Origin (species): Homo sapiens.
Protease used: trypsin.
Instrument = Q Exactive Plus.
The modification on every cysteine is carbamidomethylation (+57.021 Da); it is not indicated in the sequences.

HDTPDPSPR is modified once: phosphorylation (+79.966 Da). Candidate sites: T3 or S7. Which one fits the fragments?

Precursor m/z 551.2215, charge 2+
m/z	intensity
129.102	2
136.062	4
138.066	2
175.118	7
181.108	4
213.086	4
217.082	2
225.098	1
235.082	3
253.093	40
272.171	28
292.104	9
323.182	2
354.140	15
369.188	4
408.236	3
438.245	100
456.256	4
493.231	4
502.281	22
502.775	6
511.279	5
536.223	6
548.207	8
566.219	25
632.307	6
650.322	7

Assigned site S7: HDTPDPS(+79.97)PR. Localization to S7 is in line with b3 at 354.140, y4 at 536.223 and b5 at 566.219; localization to T3 is not.

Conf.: secure
Peak identities:
175.118  y1
272.171  y2
536.223  y4
253.093  b2
354.140  b3
566.219  b5
438.245  y4-H3PO4
650.322  y6-H3PO4
235.082  b2-H2O
548.207  b5-H2O
225.098  a2
213.086  internal PD
217.082  internal DT